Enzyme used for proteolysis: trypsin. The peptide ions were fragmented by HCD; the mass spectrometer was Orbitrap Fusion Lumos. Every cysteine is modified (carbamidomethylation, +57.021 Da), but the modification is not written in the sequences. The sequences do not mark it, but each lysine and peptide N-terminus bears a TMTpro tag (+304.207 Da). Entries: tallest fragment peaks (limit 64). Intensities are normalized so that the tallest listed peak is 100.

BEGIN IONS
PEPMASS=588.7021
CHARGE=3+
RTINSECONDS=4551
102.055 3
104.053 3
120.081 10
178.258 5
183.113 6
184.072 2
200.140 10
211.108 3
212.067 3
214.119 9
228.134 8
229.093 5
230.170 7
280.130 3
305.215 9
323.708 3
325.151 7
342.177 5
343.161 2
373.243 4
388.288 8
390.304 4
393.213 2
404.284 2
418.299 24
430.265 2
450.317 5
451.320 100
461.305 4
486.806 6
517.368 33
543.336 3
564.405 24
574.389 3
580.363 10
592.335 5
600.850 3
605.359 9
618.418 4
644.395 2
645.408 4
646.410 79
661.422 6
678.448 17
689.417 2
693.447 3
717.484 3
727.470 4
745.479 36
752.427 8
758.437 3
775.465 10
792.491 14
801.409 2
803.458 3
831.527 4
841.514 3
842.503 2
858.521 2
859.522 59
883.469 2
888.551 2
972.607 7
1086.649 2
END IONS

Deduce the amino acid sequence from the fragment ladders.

Neutral mass 1763.084 Da (precursor m/z 588.7021, 3+).

y ladder (C-terminus first), start = water + proton (19.018):
y1 451.320: +432.302 = K(+304.21)
y2 564.405: +113.085 = L/I
y3 678.448: +114.043 = N
y4 792.491: +114.043 = N
From the last y ion to the intact peptide (MH+): 971.60 = an open gap

Reading from the N-terminal end, the b series starts at a proton (1.007):
b1 418.299: +417.292 = L/I with the terminal +304.21
b2 517.368: +99.069 = V
b3 646.410: +129.042 = E
b4 745.479: +99.069 = V
b5 859.522: +114.043 = N
b6 972.607: +113.085 = L/I
b7 1086.649: +114.042 = N
The gap from the last b ion to the whole peptide (MH+, less water) is 659.43, which corresponds to an open gap

The assignment is LVEVNLNNIK, and calculation gives its mass as 1763.080 Da. Caveat: nothing in these steps tells L from I.

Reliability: 99%
Ion assignments:
mz,ion
451.320,y1
564.405,y2
678.448,y3
792.491,y4
418.299,b1
517.368,b2
646.410,b3
745.479,b4
859.522,b5
972.607,b6
1086.649,b7
661.422,y3-NH3
775.465,y4-NH3
888.551,y5-NH3
727.470,b4-H2O
841.514,b5-H2O
842.503,b5-NH3
390.304,a1
618.418,a3
717.484,a4
831.527,a5
200.140,int(NL-CO)
214.119,int(VN)
228.134,int(NL)
229.093,int(NN)
325.151,int(EVN-H2O)
342.177,int(NLN)
343.161,int(EVN)
102.055,immonium E
305.215,intact tag
Probably mixed in: VNSFMSTLEK/3 at m/z 588.67, with y2 580.363, b3 605.359, y3 693.447, b4 752.427, b5 883.469